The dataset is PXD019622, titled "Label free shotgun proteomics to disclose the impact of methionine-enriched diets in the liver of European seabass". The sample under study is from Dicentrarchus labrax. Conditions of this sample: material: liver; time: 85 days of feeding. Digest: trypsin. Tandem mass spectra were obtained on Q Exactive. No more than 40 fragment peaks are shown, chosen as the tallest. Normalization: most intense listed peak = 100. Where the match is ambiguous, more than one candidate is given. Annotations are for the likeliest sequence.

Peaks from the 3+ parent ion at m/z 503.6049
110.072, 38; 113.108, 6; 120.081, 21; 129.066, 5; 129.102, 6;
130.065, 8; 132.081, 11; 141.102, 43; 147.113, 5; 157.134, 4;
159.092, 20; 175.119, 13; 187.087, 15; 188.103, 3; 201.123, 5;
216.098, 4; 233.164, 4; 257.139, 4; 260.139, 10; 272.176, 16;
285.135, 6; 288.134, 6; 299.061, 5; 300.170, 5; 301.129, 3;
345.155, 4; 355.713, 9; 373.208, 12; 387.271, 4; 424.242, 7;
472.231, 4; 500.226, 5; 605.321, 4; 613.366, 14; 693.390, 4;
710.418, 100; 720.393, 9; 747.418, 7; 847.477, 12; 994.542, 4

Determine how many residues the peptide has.
Length: 12 residues.

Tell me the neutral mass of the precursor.
1507.793 Da. Working: subtract the proton mass 1.00728 from the m/z, then multiply by 3.

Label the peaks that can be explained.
{"110.07": "imm. H", "120.08": "imm. F", "159.09": "imm. W", "175.12": "y(1)", "188.10": "internal NT-CO", "216.10": "internal NT", "257.14": "internal FH-CO", "272.18": "a(2)", "285.14": "internal FH", "300.17": "b(2)", "301.13": "internal WN", "355.71": "y(6)(2+)", "387.27": "y(3)", "424.24": "y(7)(2+)", "500.23": "internal NTFH", "605.32": "y(10)(2+)", "613.37": "y(5)", "693.39": "y(6)-NH3", "710.42": "y(6)", "847.48": "y(7)", "994.54": "y(8)"}

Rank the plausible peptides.
LWNTFHPPELVR - 99%

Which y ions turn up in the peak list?
y1, y3, y5, y6, y7, y8 and y10.

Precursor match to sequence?
Since the calculated m/z is 503.6051, the error works out to -0.5 ppm.